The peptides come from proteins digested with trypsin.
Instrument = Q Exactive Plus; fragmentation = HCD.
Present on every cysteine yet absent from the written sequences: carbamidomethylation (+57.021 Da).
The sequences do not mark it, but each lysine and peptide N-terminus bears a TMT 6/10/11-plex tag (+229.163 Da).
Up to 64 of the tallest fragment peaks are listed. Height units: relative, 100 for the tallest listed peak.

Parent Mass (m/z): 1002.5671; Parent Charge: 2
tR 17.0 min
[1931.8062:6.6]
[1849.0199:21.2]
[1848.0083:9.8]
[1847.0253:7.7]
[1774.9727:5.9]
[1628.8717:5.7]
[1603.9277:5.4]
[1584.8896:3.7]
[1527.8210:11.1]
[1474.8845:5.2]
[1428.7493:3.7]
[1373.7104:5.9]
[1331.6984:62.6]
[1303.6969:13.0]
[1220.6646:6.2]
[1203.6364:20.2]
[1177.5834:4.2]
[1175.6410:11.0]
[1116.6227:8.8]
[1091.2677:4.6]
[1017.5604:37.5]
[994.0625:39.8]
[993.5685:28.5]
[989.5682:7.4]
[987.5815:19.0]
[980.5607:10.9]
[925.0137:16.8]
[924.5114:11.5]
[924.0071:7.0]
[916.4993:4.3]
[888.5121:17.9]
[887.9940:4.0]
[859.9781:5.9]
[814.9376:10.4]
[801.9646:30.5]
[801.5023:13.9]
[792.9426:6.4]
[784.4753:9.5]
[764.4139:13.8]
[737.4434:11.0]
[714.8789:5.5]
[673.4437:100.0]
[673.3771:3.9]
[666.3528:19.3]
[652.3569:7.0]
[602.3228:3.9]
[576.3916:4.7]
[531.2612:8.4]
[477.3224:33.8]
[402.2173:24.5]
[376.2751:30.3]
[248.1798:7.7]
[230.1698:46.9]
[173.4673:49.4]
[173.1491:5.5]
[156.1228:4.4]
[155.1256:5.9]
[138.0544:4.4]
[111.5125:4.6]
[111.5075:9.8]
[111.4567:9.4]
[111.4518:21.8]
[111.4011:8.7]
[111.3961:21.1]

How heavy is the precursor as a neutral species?
The m/z less the proton mass (1.00728), all multiplied by 2, is 2003.120 Da.

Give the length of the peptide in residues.
Peptide length = 11 residues.

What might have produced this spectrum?
GDEKEWQPVTK (prob. 0.99)

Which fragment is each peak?
673.4437,y4
1331.6984,b7
230.1698,intact tag
994.0625,parent-NH3^2+
1017.5604,b5
477.3224,y2
801.9646,y9^2+
376.2751,y1
993.5685,parent-H2O^2+
402.2173,b2
1203.6364,b6
666.3528,b7^2+
987.5815,y6
888.5121,b4
801.5023,y5
764.4139,b9^2+
1303.6969,a7
1527.8210,b9
1175.6410,a6
737.4434,y8^2+
814.9376,b10^2+
784.4753,y5-NH3
1116.6227,y7
531.2612,b3
989.5682,a5
1628.8717,b10
714.8789,b8^2+
576.3916,y3
602.3228,b6^2+
1428.7493,b8

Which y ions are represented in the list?
y1, y2, y3, y4, y5, y6, y7, y8 and y9.

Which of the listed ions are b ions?
b2, b3, b4, b5, b6, b7, b8, b9 and b10.

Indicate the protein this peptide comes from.
Small ribosomal subunit protein uS5 (CTHT_0047910, G0SAV4, Chaetomium thermophilum), residues 38 to 48.

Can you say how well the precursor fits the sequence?
With a calculated m/z of 1002.5721, the error comes to -5.0 ppm.